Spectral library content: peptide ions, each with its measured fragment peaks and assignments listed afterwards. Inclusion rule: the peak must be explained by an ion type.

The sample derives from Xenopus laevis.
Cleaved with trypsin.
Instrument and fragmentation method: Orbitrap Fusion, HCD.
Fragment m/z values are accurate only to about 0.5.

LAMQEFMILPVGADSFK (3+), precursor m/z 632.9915
(129.10,6) = y1-H2O
(147.21,9) = y1
(157.14,6) = a2
(185.09,6) = b2
(294.15,5) = y2
(381.16,9) = y3
(410.86,54) = y8²⁺
(478.11,4) = y4-H2O
(496.17,7) = y4
(567.16,5) = y5
(573.30,7) = b5
(607.28,5) = y6-NH3
(624.26,51) = y6
(625.21,18) = y6 isotope
(703.22,8) = b6-NH3
(705.29,6) = y7-H2O
(720.29,18) = b6
(721.30,9) = b6 isotope
(723.34,17) = y7
(724.27,9) = y7 isotope
(820.34,100) = y8
(821.35,60) = y8 isotope
(851.34,21) = b7
(852.47,10) = b7 isotope
(933.46,10) = y9
(934.50,7) = y9 isotope
(946.35,3) = b8-H2O
(964.35,8) = b8
(1046.54,2) = y10
(1177.62,2) = y11
Reliability: 0.99

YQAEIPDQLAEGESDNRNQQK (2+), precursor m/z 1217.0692
(275.14,15) = y2
(292.11,47) = b2
(363.22,27) = b3
(464.24,13) = a4
(474.16,11) = b4-H2O
(492.17,68) = b4
(493.15,20) = b4 isotope
(577.20,14) = a5
(588.18,10) = b5-NH3 or y10²⁺
(605.28,24) = b5
(606.18,11) = b5 isotope
(787.48,29) = y6
(788.42,13) = y6 isotope
(915.08,100) = y16²⁺
(945.47,15) = b8
(1036.30,30) = y18²⁺
(1071.67,21) = y19²⁺
(1175.49,17) = y10
(1304.46,18) = y11
(1375.57,33) = y12
(1376.60,13) = y12 isotope
(1616.86,10) = y14
(1617.81,11) = y14 isotope
(1828.84,21) = y16
Reliability: 0.99